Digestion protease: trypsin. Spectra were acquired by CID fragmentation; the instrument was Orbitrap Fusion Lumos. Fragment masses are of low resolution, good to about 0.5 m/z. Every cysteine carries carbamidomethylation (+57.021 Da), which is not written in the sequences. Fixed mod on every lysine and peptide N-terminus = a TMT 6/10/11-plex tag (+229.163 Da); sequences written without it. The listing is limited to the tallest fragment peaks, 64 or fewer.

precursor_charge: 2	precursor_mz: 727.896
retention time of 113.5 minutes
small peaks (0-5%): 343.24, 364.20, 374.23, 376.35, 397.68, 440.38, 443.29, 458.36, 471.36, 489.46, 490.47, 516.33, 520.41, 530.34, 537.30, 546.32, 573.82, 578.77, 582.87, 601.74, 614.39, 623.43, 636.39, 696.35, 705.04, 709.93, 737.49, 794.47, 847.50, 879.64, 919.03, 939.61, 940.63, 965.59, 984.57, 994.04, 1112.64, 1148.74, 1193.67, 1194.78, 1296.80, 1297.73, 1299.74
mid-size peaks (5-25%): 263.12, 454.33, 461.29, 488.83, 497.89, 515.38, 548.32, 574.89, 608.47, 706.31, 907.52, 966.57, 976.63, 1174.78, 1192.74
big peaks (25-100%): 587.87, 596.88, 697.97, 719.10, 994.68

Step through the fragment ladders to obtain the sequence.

The precursor has m/z 727.896 and charge 2+, which gives a neutral mass of 1453.777 Da.

y ladder as read from the C-terminus, with water plus a proton (19.018) as the base:
y2 263.12: +244.10 = a gap that fits D + E, or F + P, or L/I + M, or M(+15.99) + P (order open)
y3 364.20: +101.08 = T
y4 461.29: +97.09 = P
y5 548.32: +87.03 = S
y ion 847.50: +299.18 = a gap that fits L/I + W (order open)
y ion 1112.64: +265.14 = a gap that fits H + Q (order open)
Interval from the last y ion to the full peptide (MH+): 342.14 = L/I with the terminal +229.16

With a proton (1.007) as the starting point, the b ladder from the N-terminus reads:
b ion 471.36: +470.35 = a gap that fits L/I + Q, after taking off the terminal +229.16 (order open)
b ion 608.47: +137.11 = H
b ion 737.49: +129.02 = E
b ion 794.47: +56.98 = G
b ion 907.52: +113.05 = L/I
b ion 994.68: +87.16 = S
b ion 1192.74: +198.06 = a gap that fits P + T, or V + V (order open)
Delta (MH+ - H2O - last b): 244.03 = a gap that fits D + E, or F + P, or L/I + M, or M(+15.99) + P (order open)

Joining the ladders at b 471.36 and y 1112.64: 128.21 = a gap that fits Q, or A + G (order open)

So far the sequence reads L(128.21 Da)HEGLSPT(244.10 Da), with masses in place of the unread parts. L stands for leucine or isoleucine, which have the same mass.

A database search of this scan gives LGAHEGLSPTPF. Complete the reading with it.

GA accounts for the 128.21 gap (calc. 128.059).
PF accounts for the 244.10 gap (calc. 244.121).
Its calculated mass is 1453.777 Da, and the precursor gives 1453.777.

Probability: 0.99
Labelled peaks: b10-H2O^2 (587.87), b8 (994.68), b10^2 (596.88), p-H2O^2 (719.10), y2 (263.12), b7 (907.52), b10 (1192.74), b8-H2O (976.63), b8^2 (497.89), b8-H2O^2 (488.83), b10-H2O (1174.78), y4 (461.29), y5 (548.32), b4 (608.47), y9-H2O (966.57), b5 (737.49), b9^2 (546.32), b3 (471.36), y11 (1112.64), y8 (847.50), b6 (794.47), y3 (364.20), b10 13C (1193.67)